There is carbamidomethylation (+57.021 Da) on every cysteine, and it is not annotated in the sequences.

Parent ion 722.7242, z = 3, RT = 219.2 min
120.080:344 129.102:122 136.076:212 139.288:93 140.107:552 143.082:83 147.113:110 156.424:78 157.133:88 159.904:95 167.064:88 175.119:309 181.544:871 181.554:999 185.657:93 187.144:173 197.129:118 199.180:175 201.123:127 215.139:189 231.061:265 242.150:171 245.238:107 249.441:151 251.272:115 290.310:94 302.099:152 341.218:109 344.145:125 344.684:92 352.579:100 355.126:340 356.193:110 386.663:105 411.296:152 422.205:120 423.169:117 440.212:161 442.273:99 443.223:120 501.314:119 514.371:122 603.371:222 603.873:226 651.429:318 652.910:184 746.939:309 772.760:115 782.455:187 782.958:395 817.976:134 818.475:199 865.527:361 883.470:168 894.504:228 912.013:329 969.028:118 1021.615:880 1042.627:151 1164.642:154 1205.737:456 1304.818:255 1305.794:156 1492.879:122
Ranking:
#1 DDISTAAGMVK(+56.03)GVVDHLLLR, 0.90
PTMs: propionylation on K11
Theoretical neutral mass: 2165.1514 Da
Mass error: -0.3 ppm
Share of listed intensity explained: 36%
Precursor neutral mass: 2165.151 Da
Residues whose order the peaks leave open: S4-T5, G8-M9, G12-V13, V14-D15
Labelled peaks: {"y1+": 175.119, "b2+": 231.061, "internal VK(+56.03)G": 341.218, "b3+": 344.145, "y4+": 514.371, "y10++": 603.371, "y10++ isotope": 603.873, "y5+": 651.429, "y11++": 652.910, "y13++": 746.939, "y14++": 782.455, "y15++": 817.976, "y15++ isotope": 818.475, "y7+": 865.527, "y17++": 912.013, "y9+": 1021.615, "y10+": 1205.737, "y13+": 1492.879}

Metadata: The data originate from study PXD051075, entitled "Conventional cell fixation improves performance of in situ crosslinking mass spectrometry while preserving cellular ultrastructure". The study's record names Escherichia coli and Homo sapiens. enzyme=trypsin. Run on Orbitrap Eclipse, fragmented with HCD.